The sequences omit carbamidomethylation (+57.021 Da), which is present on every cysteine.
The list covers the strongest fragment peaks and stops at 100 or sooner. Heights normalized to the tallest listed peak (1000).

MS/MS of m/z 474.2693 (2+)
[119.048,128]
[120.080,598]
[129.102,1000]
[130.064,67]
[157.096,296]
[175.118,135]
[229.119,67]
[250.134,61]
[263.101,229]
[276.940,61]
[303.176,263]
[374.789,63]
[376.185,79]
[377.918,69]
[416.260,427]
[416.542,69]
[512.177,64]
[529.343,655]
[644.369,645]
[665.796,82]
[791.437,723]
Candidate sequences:
1) GVFDLLQR, very strong
Modified residues: none; Calculated monoisotopic mass: 946.5236 Da; Precursor error: +0.5 ppm; Intensity explained: 89%; Bond coverage: 6 of 7; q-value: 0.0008; From protein: Pup--protein ligase (pafA, A0QZ42); Position in protein: 365-372; Protein's organism: Mycolicibacterium smegmatis; Measured neutral mass: 946.524 Da
Peak annotations: 129.102 a2, 791.437 y6, 529.343 y4, 644.369 y5, 120.080 immonium F, 416.260 y3, 157.096 b2, 303.176 y2, 263.101 internal-FD, 175.118 y1, 376.185 internal-FDL, 229.119 internal-DL

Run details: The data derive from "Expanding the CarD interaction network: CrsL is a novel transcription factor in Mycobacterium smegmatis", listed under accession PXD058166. The sample was prepared from Mycolicibacterium smegmatis. Sample conditions: material: cells; genotype: CarD-FLAG; treatment: anhydrotetracycline induction; dose: 1 ng/mL anhydrotetracycline; time: stationary phase (24 h); medium: Middlebrook 7H9 with 0.2% glycerol and 0.05% Tween 80; extract: anti-FLAG immunoprecipitation eluate. Proteolysis was carried out with trypsin. The peptide ions were fragmented by HCD; the mass spectrometer was Orbitrap Fusion Lumos.